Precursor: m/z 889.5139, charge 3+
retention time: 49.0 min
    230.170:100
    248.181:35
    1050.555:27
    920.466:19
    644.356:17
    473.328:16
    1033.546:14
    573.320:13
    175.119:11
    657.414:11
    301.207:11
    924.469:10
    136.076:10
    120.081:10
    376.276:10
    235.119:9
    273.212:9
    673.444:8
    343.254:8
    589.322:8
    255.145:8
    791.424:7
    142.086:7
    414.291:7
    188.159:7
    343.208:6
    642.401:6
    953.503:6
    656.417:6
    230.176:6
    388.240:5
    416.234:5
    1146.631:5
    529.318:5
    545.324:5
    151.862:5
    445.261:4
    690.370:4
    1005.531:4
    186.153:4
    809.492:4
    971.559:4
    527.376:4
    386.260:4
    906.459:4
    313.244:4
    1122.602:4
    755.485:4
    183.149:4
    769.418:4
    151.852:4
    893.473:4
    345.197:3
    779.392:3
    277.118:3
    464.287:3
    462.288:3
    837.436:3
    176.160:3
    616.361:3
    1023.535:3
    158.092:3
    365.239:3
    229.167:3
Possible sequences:
  [+229.1629]-ASGQAFELILK[+229.1629]PPSPISEAPR (99%)
Mods: a TMT 6/10/11-plex tag on the N-terminus and a TMT 6/10/11-plex tag on K11 | Chemical formula: C116[13C]8H202N28[15N]2O34 | Theoretical neutral mass: 2665.5209 Da | Mass error: -0.4 ppm | Share of listed intensity explained: 52% | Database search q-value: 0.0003 | Taxon: Rattus norvegicus | Observed mass: 2665.520 Da | Order taken from the database: L10-K11, P13-S14, P15-E18, A19-P20
Peaks accounted for: 120.081 imm. F; 158.092 y(1)-NH3; 175.119 y(1); 230.170 whole tag; 255.145 y(2)-NH3; 273.212 a(1); 301.207 b(1); 343.208 y(3); 388.240 b(2); 445.261 b(3); 545.324 a(4); 573.320 b(4); 616.361 a(5); 644.356 b(5); 769.418 y(7); 791.424 b(6); 920.466 b(7); 953.503 y(9); 1033.546 b(8); 1050.555 y(10); 1146.631 b(9)

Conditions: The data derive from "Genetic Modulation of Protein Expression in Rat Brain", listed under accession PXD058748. Sample: Rattus norvegicus. The sample: material: whole brain. The sample was digested using trypsin. Recorded with HCD fragmentation (instrument: Orbitrap Fusion).